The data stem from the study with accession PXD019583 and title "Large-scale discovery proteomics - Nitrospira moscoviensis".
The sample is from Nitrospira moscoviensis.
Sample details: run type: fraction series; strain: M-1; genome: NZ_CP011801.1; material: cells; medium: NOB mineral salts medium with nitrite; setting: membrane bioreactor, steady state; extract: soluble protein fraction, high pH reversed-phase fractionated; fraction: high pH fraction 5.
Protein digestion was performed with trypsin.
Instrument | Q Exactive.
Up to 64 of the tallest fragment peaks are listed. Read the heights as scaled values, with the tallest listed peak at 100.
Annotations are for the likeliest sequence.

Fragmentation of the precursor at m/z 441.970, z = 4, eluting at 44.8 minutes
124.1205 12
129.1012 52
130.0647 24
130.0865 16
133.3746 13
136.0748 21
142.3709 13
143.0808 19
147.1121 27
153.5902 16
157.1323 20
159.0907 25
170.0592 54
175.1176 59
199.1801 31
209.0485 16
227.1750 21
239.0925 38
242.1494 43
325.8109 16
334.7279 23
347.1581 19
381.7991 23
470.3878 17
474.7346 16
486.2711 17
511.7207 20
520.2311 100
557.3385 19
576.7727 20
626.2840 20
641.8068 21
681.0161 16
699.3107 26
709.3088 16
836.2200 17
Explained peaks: b2+ (143.0808) | y1+ (175.1176) | y8+++ (347.1581) | y8-NH3++ (511.7207) | y8++ (520.2311) | y9++ (576.7727) | y5+ (626.2840)
Suggested sequence: AALLDELPC(+57.02)RPGC(+57.02)HR
Reliability: highly likely
Molecular formula: C73H121N25O22S2
Calculated monoisotopic mass: 1763.8559 Da
Matched intensity: 28%
Observed mass: 1763.851 Da
Order not shown by the fragments: L3-E6, P8-R10, P11-H14